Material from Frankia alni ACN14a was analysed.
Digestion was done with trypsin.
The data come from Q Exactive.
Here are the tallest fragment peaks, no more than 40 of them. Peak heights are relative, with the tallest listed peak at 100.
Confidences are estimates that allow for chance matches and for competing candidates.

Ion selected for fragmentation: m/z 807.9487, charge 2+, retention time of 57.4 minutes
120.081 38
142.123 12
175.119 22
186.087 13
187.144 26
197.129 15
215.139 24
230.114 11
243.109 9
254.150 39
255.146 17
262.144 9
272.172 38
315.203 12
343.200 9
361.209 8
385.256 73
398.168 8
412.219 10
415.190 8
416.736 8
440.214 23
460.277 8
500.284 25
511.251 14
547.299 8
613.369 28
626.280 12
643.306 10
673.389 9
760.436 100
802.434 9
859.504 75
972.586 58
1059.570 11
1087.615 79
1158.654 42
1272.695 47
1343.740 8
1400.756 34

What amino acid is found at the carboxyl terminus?
Arginine, symbol R.

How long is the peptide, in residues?
The peptide is 15 residues long.

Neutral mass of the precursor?
With 1.00728 as the proton mass, (m/z − 1.00728) × 2 = 1613.883 Da.

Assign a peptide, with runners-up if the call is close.
LTGANADLVFLDLPR
ID confidence: confident, 99%
Close rivals: nothing close

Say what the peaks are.
120.081 is imm. F, 175.119 is y1, 186.087 is internal-AN, 187.144 is a2, 197.129 is b2-H2O, 215.139 is b2, 230.114 is internal-TGA, 243.109 is internal-GAN, 254.150 is b3-H2O, 255.146 is y2-NH3, 272.172 is y2, 315.203 is a4, 343.200 is b4, 385.256 is y3, 440.214 is b5-NH3, 500.284 is y4, 511.251 is b6-NH3, 613.369 is y5, 626.280 is b7-NH3, 643.306 is b7, 760.436 is y6, 859.504 is y7, 972.586 is y8, 1087.615 is y9, 1158.654 is y10, 1272.695 is y11, 1400.756 is y13

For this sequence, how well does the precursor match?
Computed m/z 807.9461, giving +3.2 ppm error.

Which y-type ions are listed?
y1, y2, y3, y4, y5, y6, y7, y8, y9, y10, y11 and y13.